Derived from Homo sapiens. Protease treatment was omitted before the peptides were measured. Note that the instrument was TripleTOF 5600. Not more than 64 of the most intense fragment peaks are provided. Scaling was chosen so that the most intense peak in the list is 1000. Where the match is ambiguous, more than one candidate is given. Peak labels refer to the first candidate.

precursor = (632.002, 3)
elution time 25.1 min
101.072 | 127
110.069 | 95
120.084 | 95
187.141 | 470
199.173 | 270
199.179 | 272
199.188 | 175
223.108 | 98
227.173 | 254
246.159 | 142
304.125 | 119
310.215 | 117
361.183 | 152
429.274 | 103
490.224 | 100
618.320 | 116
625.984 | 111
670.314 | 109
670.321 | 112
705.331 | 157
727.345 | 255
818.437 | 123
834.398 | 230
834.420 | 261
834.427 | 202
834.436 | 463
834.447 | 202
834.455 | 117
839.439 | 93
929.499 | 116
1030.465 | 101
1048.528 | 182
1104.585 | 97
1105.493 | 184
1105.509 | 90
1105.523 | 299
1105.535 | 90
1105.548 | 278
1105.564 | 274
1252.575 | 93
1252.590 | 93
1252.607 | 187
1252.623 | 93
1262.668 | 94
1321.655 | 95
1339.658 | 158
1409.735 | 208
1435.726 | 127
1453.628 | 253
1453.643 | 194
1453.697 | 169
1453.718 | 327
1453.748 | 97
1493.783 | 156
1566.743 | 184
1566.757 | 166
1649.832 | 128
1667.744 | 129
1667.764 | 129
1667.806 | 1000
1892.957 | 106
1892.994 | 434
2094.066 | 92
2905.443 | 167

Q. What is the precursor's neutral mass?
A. The neutral mass is 1892.984 Da, from (m/z − 1.00728) × 3.

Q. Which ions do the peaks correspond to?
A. [(246.16, "y2 +RA"), (361.18, "y3 +D"), (490.22, "y4 +E"), (618.32, "y5 +K"), (818.44, "y7 +LS"), (1048.53, "y9 +TE"), (1105.55, "y10 +G"), (1252.62, "y11 +F"), (1339.66, "y12 +S"), (670.32, "y12 2+"), (1453.70, "y13 +N"), (727.35, "y13 2+"), (1566.76, "y14 +I"), (1667.81, "y15 +T"), (834.42, "y15 2+"), (227.17, "b2 +II"), (1321.66, "y12-H2O"), (1649.83, "y15-H2O"), (310.22, "b3-H2O"), (929.50, "b9-H2O"), (199.18, "a2")]

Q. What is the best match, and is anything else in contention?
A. IITINSFGTELSKEDRA (confident, 99%)